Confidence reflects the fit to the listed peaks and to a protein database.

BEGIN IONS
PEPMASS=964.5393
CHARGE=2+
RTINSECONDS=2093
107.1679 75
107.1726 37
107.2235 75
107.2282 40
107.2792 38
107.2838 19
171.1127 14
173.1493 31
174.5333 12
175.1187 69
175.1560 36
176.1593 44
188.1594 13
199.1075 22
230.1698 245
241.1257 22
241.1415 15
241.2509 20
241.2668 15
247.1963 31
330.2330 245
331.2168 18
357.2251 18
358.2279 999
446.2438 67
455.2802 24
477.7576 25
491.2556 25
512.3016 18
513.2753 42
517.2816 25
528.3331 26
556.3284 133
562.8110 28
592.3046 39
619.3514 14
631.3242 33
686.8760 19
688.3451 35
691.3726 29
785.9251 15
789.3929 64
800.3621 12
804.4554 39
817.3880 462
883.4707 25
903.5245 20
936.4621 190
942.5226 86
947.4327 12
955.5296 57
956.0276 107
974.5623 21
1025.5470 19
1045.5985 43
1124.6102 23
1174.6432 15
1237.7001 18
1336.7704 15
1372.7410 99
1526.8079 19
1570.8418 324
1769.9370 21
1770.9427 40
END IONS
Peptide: [+229.1629]-QPTPTEAAVLVTGTSAR (99%)
PTMs: a TMT 6/10/11-plex tag on the N-terminus | Theoretical neutral mass: 1927.0577 Da | Precursor error: +3.3 ppm | Bonds covered: 12 of 16 | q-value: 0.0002 | From protein: Ribosomal silencing factor RsfS (rsfS, A0A6P1ZH61) | Location: 40-56 | Measured neutral mass: 1927.064 Da | Order not fixed by the main ion series: P4-T5, G13-A16
Peak labels:
171.1127: int(AV)
175.1187: y1
199.1075: int(PT)
230.1698: intact tag
330.2330: a1
358.2279: b1
455.2802: b2
491.2556: y5
528.3331: a3
556.3284: b3
592.3046: y6
686.8760: y14^2+
691.3726: y7
785.9251: y16^2+
804.4554: y8
883.4707: b6
903.5245: y9
955.5296: precursor-H2O^2+
956.0276: precursor-NH3^2+
974.5623: y10
1025.5470: b8
1045.5985: y11
1124.6102: b9
1174.6432: y12
1237.7001: b10
1336.7704: b11
1372.7410: y14
1570.8418: y16

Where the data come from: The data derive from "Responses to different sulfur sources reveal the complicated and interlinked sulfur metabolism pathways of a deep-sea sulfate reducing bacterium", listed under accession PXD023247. This one is from Oceanidesulfovibrio marinus. Sample details: run type: fraction series; strain: CS1; material: cells. The proteins had been digested by trypsin. Measured on Q Exactive Plus (HCD).